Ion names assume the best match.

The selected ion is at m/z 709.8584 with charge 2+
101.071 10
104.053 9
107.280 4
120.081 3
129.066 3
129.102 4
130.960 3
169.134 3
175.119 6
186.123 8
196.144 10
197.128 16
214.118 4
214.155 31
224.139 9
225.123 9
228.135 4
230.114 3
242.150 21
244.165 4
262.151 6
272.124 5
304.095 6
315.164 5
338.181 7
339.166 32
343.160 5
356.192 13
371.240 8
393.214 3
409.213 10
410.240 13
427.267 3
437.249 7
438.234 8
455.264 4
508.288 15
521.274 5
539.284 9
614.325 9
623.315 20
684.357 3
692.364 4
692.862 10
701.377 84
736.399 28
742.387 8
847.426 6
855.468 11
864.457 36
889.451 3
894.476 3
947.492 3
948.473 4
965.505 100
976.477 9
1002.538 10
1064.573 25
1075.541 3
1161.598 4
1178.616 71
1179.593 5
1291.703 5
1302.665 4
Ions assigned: 101.071 [immonium Q] | 104.053 [immonium M] | 120.081 [immonium F] | 175.119 [y1+] | 304.095 [b3+] | 371.240 [y3+] | 614.325 [y6+] | 742.387 [y7+] | 855.468 [y8+] | 1002.538 [y9+]
Peptide: GDMLFLQGADPVR
Match confidence: 0.90
Molecular formula: C62H99N17O19S
Calculated mass: 1417.7024 Da
Precursor error: -0.1 ppm
Matched intensity: 10%
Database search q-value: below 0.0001
Measured neutral mass: 1417.702 Da
Looks chimeric with: QLNVTQLDVFSR [z=2] - 242.150 [b2+] | 262.151 [y2+] | 356.192 [b3+] | 455.264 [b4+] | 508.288 [y4+] | 623.315 [y5+] | 736.399 [y6+] | 864.457 [y7+] | 965.505 [y8+] | 1064.573 [y9+] | 1178.616 [y10+] | 1291.703 [y11+]

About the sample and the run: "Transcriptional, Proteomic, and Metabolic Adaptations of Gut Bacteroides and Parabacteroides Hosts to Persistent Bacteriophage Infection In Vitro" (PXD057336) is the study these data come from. Digested with trypsin. Fragment spectra were generated by HCD and measured on Orbitrap Exploris 480.